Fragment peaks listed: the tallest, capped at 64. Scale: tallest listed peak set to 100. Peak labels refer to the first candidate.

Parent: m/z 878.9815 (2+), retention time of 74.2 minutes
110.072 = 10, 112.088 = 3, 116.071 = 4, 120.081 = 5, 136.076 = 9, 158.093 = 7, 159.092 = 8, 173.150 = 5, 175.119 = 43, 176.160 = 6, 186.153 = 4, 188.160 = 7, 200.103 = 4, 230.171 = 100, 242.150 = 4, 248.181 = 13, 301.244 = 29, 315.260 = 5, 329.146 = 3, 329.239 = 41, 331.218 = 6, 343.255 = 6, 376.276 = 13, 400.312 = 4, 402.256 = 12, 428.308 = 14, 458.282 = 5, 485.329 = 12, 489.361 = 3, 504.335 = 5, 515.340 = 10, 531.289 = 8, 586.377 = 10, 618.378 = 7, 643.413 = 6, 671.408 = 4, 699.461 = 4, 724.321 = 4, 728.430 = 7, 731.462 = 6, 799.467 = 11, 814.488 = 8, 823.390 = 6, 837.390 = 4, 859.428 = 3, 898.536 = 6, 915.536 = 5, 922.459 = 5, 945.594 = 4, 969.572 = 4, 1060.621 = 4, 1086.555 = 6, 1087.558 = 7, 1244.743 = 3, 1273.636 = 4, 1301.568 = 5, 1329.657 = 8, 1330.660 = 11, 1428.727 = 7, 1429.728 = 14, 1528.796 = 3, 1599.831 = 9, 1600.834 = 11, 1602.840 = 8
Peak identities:
112.09,immonium R-17
158.09,y1-17
159.09,immonium W
175.12,y1
230.17,tag ion
242.15,internal AVA
301.24,a1
329.15,internal AQE
329.24,b1
400.31,a2
428.31,b2
485.33,b3
531.29,y4
643.41,a4
671.41,b4
728.43,b5
799.47,b6
859.43,y7
898.54,b7
969.57,b8
1086.56,y10
1087.56,y10 13C
1329.66,y12
1330.66,y12 13C
1428.73,y13
Plausible peptides:
* [TMT6plex]-VVGWGAVAQELQDR (0.99)
Modifications: a TMT 6/10/11-plex tag on the N-terminus | Formula: C75[13C]4H126N21[15N]O23 | Calculated monoisotopic mass: 1755.9471 Da | Precursor error: +0.8 ppm | Explained intensity: 58% | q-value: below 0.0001 | Source protein: Single-stranded DNA-binding protein (Synpcc7942_0079, Q31S58) | Organism: Synechococcus elongatus | Measured neutral mass: 1755.948 Da | Residues whose order the peaks leave open: Q9-E10, L11-D13

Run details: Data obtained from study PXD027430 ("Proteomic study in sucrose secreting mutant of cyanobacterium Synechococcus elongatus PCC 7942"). The sample comes from Synechococcus elongatus PCC 7942 = FACHB-805. Experimental condition: strain: PCC 7942. Enzymatic digestion was performed using trypsin. Which instrument? Q Exactive HF.